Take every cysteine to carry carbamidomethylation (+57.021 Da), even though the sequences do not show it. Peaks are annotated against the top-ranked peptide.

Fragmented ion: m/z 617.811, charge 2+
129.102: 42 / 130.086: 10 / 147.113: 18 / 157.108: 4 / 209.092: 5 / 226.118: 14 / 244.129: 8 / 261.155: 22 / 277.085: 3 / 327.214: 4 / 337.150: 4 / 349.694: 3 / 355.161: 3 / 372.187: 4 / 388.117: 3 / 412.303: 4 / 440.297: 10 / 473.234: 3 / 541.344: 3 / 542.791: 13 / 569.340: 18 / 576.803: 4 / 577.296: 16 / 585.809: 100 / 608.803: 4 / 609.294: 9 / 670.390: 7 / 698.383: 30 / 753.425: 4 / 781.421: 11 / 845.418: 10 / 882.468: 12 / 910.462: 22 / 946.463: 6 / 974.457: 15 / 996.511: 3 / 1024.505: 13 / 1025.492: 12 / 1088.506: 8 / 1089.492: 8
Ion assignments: 147.113 = y1, 261.155 = y2, 327.214 = b3, 440.297 = b4, 569.340 = b5, 698.383 = b6, 349.694 = b6++, 845.418 = b7, 974.457 = b8, 1088.506 = b9, 129.102 = y1-H2O, 130.086 = y1-NH3, 244.129 = y2-NH3, 372.187 = y3-H2O, 473.234 = y4-CH4SO, 781.421 = b7-CH4SO, 910.462 = b8-CH4SO, 1024.505 = b9-CH4SO, 412.303 = a4, 541.344 = a5, 670.390 = a6, 946.463 = a8, 585.809 = parent-CH4SO++, 608.803 = parent-H2O++, 609.294 = parent-NH3++
First choice: RVALEEM(ox)ENK
Conf.: 99%
Calculated mass: 1233.6023 Da
Explained intensity: 78%
Measured neutral mass: 1233.607 Da
Order not shown by the fragments: R1-A3

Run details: Enzyme: trypsin. The spectra come from Orbitrap Exploris 480, and fragmentation was by HCD.